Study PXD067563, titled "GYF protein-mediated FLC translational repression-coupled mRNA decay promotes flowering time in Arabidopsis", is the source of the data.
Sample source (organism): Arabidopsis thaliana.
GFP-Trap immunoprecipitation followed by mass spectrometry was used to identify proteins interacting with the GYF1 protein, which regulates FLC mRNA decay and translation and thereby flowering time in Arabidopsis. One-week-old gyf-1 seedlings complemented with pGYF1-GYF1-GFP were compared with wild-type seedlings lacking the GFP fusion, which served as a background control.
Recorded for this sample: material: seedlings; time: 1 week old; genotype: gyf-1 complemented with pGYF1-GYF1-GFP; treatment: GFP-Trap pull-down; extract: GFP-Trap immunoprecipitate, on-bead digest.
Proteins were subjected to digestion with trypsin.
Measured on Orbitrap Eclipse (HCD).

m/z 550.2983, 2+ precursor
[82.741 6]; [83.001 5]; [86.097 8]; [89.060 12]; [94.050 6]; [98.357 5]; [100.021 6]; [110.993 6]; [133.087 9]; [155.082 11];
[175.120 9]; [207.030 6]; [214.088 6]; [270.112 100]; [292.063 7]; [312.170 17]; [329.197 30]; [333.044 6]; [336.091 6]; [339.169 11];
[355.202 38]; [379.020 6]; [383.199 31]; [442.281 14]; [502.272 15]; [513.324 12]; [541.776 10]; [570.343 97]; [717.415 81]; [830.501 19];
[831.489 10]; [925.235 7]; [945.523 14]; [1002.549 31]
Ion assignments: L/I immonium (86.097) | b2+ (155.082) | y1+ (175.120) | b3+ (270.112) | y3-NH3+ (312.170) | y3+ (329.197) | a4+ (355.202) | b4+ (383.199) | y4+ (442.281) | y5+ (513.324) | y6+ (570.343) | y7+ (717.415) | y8+ (830.501) | y9+ (945.523) | y10+ (1002.549)
Interpretation: PGDLFGALPGR
Conf.: 99%
PTMs: none
Elemental formula: C50H78N14O14
Monoisotopic mass: 1098.5822 Da
Bond coverage: 9 of 10
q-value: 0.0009
Specificity: one end was not made by the enzyme